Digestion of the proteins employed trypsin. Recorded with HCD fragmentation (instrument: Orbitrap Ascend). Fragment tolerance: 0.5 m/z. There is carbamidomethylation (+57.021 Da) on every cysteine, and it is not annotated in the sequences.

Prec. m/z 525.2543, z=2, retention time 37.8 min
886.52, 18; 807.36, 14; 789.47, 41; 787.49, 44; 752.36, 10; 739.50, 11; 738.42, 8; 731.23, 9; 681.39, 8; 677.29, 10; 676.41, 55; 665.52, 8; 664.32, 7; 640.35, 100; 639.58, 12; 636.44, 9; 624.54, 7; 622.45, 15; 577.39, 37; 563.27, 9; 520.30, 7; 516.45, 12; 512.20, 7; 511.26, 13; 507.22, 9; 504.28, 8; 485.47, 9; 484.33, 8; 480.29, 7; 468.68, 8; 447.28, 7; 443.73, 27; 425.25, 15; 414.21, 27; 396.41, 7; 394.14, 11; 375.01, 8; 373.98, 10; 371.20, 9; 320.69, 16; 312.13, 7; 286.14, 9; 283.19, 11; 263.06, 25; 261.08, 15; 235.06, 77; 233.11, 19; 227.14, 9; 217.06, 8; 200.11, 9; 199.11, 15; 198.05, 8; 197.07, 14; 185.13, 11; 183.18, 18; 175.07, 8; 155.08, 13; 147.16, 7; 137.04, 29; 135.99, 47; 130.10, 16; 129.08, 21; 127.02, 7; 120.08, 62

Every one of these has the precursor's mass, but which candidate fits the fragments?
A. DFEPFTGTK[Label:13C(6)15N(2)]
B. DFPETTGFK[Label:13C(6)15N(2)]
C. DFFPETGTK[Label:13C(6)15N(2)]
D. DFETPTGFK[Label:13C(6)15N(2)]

The answer is C. Number of matched b and y ions: 6 for A, 4 for B, 9 for C and 4 for D.

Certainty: very high, 98%
Peak identities:
- Imm-F, 120.08
- y_1, 155.08
- a_2, 235.06
- b_2, 263.06
- y_6++, 320.69
- y_7++, 394.14
- y_4, 414.21
- b_4, 507.22
- prec-H2O++, 516.45
- y_6, 640.35
- y_7, 787.49